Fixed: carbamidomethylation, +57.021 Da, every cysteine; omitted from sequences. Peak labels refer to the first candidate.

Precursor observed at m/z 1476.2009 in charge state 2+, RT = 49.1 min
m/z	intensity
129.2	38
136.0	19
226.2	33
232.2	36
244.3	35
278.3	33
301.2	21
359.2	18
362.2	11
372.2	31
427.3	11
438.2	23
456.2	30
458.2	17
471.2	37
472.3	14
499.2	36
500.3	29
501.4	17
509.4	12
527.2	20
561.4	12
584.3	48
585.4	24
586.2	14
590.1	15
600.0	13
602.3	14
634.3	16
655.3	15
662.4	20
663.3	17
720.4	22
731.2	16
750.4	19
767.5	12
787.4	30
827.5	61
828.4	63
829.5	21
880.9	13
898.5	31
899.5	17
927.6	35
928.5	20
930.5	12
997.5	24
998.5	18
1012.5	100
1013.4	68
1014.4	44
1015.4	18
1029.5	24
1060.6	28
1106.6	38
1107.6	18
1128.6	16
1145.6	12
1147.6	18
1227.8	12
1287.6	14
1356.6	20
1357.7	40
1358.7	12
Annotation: y2 +PK (244.3) | y3 +K (372.2) | y5 +TE (602.3) | y7 +PQ (827.5) | y8 +A (898.5) | y9 +V (997.5) | y21^2 (1145.6) | b3 +TPY (362.2) | b4 +H (499.2) | b5 +Y (662.4) | b11 (1356.6) | y1-H2O (129.2) | y2-H2O (226.2) | y5-H2O (584.3) | b6-H2O (731.2) | a4 (471.2) | a5 (634.3) | Imm-Y (136.0) | y8+i (899.5) | y9+i (998.5)
Possible identities:
#1 TPYHYSSYELDPAAETEVAPQTEKPK (prob. 0.99)
Chemical formula: C132H195N31O46 | Theoretical neutral mass: 2950.3872 Da | Precursor mass error: -0.0 ppm | Backbone bonds with an ion: 10 of 25 | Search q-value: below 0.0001 | Source protein: Carbamoyl phosphate synthase large chain (carB, A0QWS5) | Species: Mycolicibacterium smegmatis | Neutral mass: 2950.387 Da

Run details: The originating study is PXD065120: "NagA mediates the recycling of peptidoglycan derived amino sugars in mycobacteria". Species of origin: Mycolicibacterium smegmatis. Conditions of this sample: material: whole cells; medium: Middlebrook 7H9; time: mid-exponential phase (OD600 0.8); genotype: wild type. For digestion, trypsin was used. These spectra were measured on Orbitrap Fusion. Low-resolution MS/MS; allow 0.5 m/z on fragment masses.